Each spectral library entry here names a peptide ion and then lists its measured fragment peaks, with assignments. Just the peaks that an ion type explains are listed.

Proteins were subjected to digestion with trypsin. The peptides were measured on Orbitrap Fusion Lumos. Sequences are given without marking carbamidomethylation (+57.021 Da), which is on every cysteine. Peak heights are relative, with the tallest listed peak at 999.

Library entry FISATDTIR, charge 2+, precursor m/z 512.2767
120.081	268 = immonium F
175.119	41 = y1
233.164	433 = a2
261.159	69 = b2
330.180	12 = b3-H2O
389.250	81 = y3
504.277	24 = y4
605.323	77 = y5
676.361	82 = y6
745.383	34 = y7-H2O
746.371	18 = y7-NH3
763.393	999 = y7
876.477	61 = y8
Probability correct: 99%

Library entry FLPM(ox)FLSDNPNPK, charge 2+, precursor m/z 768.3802
120.080	154 = immonium F
212.103	29 = internal NP
226.155	22 = y2-H2O
233.164	153 = a2
244.165	148 = y2
245.095	254 = internal PM(ox)
261.159	36 = b2
392.163	95 = internal PM(ox)F
438.234	26 = y4-NH3
455.261	115 = y4
477.254	25 = a4
505.250	53 = b4
569.301	105 = y5
684.333	40 = y6
707.306	35 = internal PM(ox)FLSD
771.362	268 = y7
884.447	200 = y8
1031.511	451 = y9
1114.562	66 = b10-CH4SO
1211.604	329 = y11-CH4SO
1257.589	47 = y11-H2O
1275.601	999 = y11
Probability correct: 99%

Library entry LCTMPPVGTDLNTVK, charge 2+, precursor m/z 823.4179
129.102	22 = y1-H2O
130.085	12 = y1-NH3
147.112	34 = y1
205.099	10 = internal TM-CO
233.094	13 = internal TM
244.074	21 = internal CT-H2O
246.127	38 = a2
246.179	11 = y2
262.084	13 = internal CT
274.122	154 = b2
294.181	27 = internal PPV
347.224	12 = y3
357.158	178 = b3-H2O
375.168	221 = b3
452.248	17 = internal PPVGT
461.270	28 = y4
470.225	15 = internal PVGTD
488.199	12 = b4-H2O
561.815	17 = y11-H2O 2+
562.307	14 = y11-NH3 2+
567.276	95 = internal PPVGTD
574.357	58 = y5
781.377	13 = b7-H2O
847.453	121 = y8
946.521	30 = y9
1025.572	17 = y10-H2O
1026.559	13 = y10-NH3
1043.572	263 = y10
1122.613	50 = y11-H2O
1123.597	69 = y11-NH3
1140.624	999 = y11
1271.659	40 = y12
1372.719	38 = y13
Probability correct: 99%

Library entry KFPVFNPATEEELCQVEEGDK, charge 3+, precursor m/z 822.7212
102.055	153 = immonium E
120.081	123 = immonium F
129.102	477 = y1-H2O
130.086	69 = y1-NH3
133.043	119 = immonium C(cam)
147.113	157 = y1
169.097	57 = internal PA
169.133	115 = internal PV-CO
197.128	128 = internal PV
231.097	142 = internal TE
241.082	112 = internal EE-H2O
252.134	92 = internal PAT-H2O
259.092	154 = internal EE
270.144	54 = internal PAT
276.170	120 = b2
289.096	220 = internal CQ
319.160	346 = y3
344.195	172 = internal FPV
402.178	59 = internal LCQ
430.191	179 = y4-H2O
448.203	386 = y4
458.239	283 = internal PVFN
472.291	90 = b4
528.228	74 = internal PATEE
559.234	181 = y5-H2O
577.245	535 = y5
619.357	135 = b5
626.329	54 = internal PVFNPA
657.271	153 = internal PATEEE
676.314	480 = y6
716.376	378 = b6-NH3
733.403	616 = b6
786.362	116 = y7-H2O
787.346	198 = y7-NH3
804.371	320 = y7
830.457	72 = b7
901.493	239 = b8
947.385	105 = y8-NH3
964.402	999 = y8
984.531	76 = b9-H2O
1002.535	150 = b9
1077.486	455 = y9
1113.560	98 = b10-H2O
1131.580	179 = b10
1188.528	55 = y10-H2O
1206.529	208 = y10
1260.631	89 = b11
1317.563	68 = y11-H2O
1335.563	85 = y11
1389.664	278 = b12
1464.606	80 = y12
1565.669	84 = y13
1715.747	67 = y15-H2O
Probability correct: 99%

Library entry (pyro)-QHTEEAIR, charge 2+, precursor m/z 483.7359
102.055	20 = immonium E
110.071	155 = immonium H
157.133	15 = internal AI-CO
158.092	58 = y1-NH3
175.119	280 = y1
185.128	19 = internal AI
221.103	674 = a2
231.093	21 = b4-H2O 2+
240.097	52 = b4 2+
249.098	766 = b2
271.175	43 = y2-NH3
288.202	58 = y2
332.135	68 = b3-H2O
350.145	262 = b3
359.239	258 = y3
360.141	26 = internal TEE
419.212	54 = y7-H2O 2+
428.219	25 = y7 2+
431.180	30 = internal TEEA
461.177	81 = b4-H2O
470.270	39 = y4-H2O
479.186	47 = b4
488.281	390 = y4
590.218	60 = b5-H2O
599.316	102 = y5-H2O
608.231	34 = b5
617.324	480 = y5
661.260	106 = b6-H2O
679.261	38 = b6
700.357	118 = y6-H2O
718.372	999 = y6
966.458	262 = prec
Probability correct: 85%
Lower-ranked matches: (pyro)-QHTEEALR, probability 10%